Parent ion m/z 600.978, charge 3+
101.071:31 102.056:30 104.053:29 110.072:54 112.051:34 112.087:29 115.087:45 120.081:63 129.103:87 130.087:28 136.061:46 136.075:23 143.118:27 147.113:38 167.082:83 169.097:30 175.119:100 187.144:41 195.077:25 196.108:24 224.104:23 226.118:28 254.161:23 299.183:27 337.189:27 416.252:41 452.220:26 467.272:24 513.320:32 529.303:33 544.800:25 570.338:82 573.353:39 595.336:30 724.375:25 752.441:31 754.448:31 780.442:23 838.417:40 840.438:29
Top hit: AARPAQENIS[Phospho]LGPQIR
Estimated probability: 99%
Mods: phosphorylation on S10; Elemental formula: C73H126N25O26P; Theoretical neutral mass: 1799.9043 Da; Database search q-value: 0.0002; Species: Neurospora crassa; Precursor neutral mass: 1799.912 Da
Annotation:
101.071 31 imm(Q)
102.056 30 imm(E)
104.053 29 unassigned
110.072 54 unassigned
112.051 34 unassigned
112.087 29 imm(R-NH3)
115.087 45 a2
120.081 63 unassigned
129.103 87 unassigned
130.087 28 unassigned
136.061 46 unassigned
136.075 23 unassigned
143.118 27 unassigned
147.113 38 unassigned
167.082 83 unassigned
169.097 30 unassigned
175.119 100 y1
187.144 41 unassigned
195.077 25 unassigned
196.108 24 unassigned
224.104 23 unassigned
226.118 28 unassigned
254.161 23 unassigned
299.183 27 b3
337.189 27 unassigned
416.252 41 unassigned
452.220 26 unassigned
467.272 24 b5
513.320 32 y4
529.303 33 unassigned
544.800 25 unassigned
570.338 82 y5
573.353 39 unassigned
595.336 30 b6
724.375 25 b7
752.441 31 y7-H3PO4
754.448 31 unassigned
780.442 23 unassigned
838.417 40 b8
840.438 29 unassigned

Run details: Taxon: Neurospora crassa. Enzymatic digestion was performed using trypsin. Instrument of acquisition: Q Exactive.